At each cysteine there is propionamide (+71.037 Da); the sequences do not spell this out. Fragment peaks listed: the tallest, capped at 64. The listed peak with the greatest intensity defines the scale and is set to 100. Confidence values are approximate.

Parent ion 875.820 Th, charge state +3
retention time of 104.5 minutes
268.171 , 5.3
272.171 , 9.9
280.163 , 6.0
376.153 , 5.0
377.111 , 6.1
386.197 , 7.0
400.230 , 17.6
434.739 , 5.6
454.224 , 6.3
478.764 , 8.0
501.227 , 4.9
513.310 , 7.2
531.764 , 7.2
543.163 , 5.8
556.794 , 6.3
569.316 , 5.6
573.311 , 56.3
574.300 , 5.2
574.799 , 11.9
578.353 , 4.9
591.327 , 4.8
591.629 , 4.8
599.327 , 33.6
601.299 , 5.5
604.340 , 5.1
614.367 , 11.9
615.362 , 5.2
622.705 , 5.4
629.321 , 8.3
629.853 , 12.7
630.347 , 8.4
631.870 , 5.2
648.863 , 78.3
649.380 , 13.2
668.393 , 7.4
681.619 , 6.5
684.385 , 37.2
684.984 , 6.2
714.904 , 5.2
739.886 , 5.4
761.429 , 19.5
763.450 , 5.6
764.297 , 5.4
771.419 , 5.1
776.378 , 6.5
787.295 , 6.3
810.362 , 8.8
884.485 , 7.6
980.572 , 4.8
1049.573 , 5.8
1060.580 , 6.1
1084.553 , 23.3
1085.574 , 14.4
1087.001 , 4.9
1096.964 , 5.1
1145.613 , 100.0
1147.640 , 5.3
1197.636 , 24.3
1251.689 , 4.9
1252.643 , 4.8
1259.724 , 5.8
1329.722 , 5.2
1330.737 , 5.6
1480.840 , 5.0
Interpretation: LGSGSVQAALAELVALPCLFTLQPR
Conf.: probable
Could also be: none found
Monoisotopic mass: 2624.4360 Da | Matched intensity: 43% | Backbone bonds with an ion: 12 of 24 | Precursor neutral mass: 2624.438 Da | Stretches of unproven order: L1-Q7, A8-L10, A11-E12, P17-L19, P24-R25
Peak annotations:
- y(2), 272.171
- y(3), 400.230
- y(4), 513.310
- y(5), 614.367
- y(6), 761.429
- y(9), 1145.613
- y(9)^2, 573.311
- y(10)^2, 629.853
- y(11), 1329.722
- y(12)^2, 714.904
- b(7), 629.321
- b(10), 884.485
- b(12), 1084.553
- b(13), 1197.636
- b(16), 1480.840
- y(21)-17^2, 1147.640
- y(11)+i, 1330.737

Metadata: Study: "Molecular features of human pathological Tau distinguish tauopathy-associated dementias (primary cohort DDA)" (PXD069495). Sample origin: Homo sapiens. Experimental condition: material: cerebral cortex; clinical group: chronic traumatic encephalopathy; extract: sarkosyl-insoluble fraction. The peptides result from digestion with trypsin. Instrument | timsTOF Pro.